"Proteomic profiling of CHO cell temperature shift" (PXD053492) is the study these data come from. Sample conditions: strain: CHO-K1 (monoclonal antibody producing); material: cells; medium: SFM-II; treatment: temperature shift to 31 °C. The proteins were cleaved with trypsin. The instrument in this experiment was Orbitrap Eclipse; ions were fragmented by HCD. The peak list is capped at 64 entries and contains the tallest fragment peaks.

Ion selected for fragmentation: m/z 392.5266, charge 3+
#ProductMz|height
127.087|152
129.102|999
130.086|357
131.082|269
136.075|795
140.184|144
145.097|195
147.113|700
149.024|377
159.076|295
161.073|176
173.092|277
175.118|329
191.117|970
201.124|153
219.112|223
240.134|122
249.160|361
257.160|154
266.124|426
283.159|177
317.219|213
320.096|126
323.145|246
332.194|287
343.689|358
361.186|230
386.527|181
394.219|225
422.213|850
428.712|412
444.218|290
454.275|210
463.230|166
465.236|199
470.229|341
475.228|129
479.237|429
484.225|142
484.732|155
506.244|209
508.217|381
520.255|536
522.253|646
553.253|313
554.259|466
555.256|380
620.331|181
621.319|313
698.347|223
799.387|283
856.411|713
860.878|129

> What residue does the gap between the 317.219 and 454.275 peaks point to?
The spacing comes out at 137.056. That corresponds to histidine (H), residue mass 137.059.

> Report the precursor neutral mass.
1174.558 Da, found by subtracting 1.00728 from the m/z and multiplying the difference by 3.

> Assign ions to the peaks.
y1 at 147.113 | y3 at 317.219 | y4 at 454.275 | y6 at 698.347 | y7 at 799.387 | y8 at 856.411 | y8++ at 428.712 | y9++ at 479.237 | b2 at 219.112 | y1-H2O at 129.102 | y1-NH3 at 130.086 | y5-H2O++ at 283.159 | y9-H2O++ at 470.229 | y10-NH3++ at 506.244 | a2 at 191.117 | p-H2O+++ at 386.527

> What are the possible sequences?
FATGTDEHGLK
Confidence: 0.99

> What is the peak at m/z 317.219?
m/z 317.219 is due to y3, that is, the last 3 residues (GLK), charge 1+.

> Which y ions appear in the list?
y1, y3, y4, y6, y7, y8 and y9.

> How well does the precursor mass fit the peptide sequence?
The calculated m/z comes out at 392.5279, for an error of -3.3 ppm.

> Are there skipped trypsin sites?
The peptide contains none.